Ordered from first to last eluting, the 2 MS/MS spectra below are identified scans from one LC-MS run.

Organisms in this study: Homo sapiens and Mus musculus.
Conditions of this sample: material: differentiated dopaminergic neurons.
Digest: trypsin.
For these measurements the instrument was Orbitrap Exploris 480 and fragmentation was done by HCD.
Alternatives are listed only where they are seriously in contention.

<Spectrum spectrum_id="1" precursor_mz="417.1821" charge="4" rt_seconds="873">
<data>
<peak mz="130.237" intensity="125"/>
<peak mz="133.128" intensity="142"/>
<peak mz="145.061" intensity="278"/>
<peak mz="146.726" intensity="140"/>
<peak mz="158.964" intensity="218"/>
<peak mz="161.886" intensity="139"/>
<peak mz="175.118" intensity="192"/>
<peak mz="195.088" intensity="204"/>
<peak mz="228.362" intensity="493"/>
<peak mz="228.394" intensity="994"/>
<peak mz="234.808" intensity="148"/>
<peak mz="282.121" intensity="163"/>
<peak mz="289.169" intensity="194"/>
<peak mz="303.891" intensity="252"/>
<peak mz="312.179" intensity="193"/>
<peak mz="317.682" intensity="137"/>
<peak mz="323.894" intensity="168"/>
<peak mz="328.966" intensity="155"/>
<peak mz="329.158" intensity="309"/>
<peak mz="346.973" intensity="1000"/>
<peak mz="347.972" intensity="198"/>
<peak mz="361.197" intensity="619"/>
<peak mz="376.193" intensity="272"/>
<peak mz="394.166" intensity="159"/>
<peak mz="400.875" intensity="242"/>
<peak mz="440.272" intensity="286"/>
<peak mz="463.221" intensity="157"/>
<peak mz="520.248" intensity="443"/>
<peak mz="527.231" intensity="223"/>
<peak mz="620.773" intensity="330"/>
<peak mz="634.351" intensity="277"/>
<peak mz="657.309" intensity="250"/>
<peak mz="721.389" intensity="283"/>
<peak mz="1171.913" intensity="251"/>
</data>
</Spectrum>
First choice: SGSGHSSSHGQHGSGSGR
Probability correct: 0.90
Competing matches: none in contention
Chemical formula: C62H96N28O27
Calculated mass: 1664.7000 Da
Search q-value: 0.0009
Source protein: Hornerin (HRNR, Q86YZ3)
Specificity: one end was not made by the enzyme
Order not fixed by the main ion series: S1-G2, S3-H5, S6-Q11, G15-G17
Matched peaks: y1 175.12; y4 376.19; y5 463.22; y6 520.25; y7 657.31; y7²⁺ 329.16; y13²⁺ 620.77; b2 145.06; internal-SGH 282.12

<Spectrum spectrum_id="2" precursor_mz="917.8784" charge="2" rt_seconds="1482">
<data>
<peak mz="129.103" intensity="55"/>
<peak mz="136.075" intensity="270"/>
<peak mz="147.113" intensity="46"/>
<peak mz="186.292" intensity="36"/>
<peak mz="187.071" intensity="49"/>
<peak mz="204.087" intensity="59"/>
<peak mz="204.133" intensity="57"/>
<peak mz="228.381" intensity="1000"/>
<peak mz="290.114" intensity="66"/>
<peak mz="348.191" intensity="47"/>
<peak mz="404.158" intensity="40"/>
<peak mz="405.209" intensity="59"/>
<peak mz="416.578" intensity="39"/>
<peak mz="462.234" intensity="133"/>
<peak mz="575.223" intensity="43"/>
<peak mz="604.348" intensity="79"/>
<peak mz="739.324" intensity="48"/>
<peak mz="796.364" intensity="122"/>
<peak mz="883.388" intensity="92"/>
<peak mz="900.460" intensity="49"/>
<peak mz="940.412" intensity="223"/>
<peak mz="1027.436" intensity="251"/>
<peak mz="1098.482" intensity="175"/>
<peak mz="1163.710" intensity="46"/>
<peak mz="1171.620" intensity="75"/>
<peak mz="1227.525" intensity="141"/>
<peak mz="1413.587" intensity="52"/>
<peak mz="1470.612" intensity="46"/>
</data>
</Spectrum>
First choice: GSYGGGEEASGSGGGYGGGSGK
Probability correct: 0.99
Competing matches: none in contention
Chemical formula: C73H107N23O33
Calculated mass: 1833.7402 Da
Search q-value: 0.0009
Source protein: Keratin, type I cytoskeletal 9 (KRT9, P35527)
Specificity: one end was not made by the enzyme
Order not fixed by the main ion series: G1-G4, G6-E7, G13-Y16, G19-S20
Matched peaks: y1 147.11; y2 204.13; y4 348.19; y5 405.21; y6 462.23; y10 796.36; y11 883.39; y12 940.41; y13 1027.44; y14 1098.48; y15 1227.53; y17 1413.59; y18 1470.61; y1-H2O 129.10; b3-H2O 290.11; b5-H2O 404.16; internal-GE 187.07; immonium Y 136.08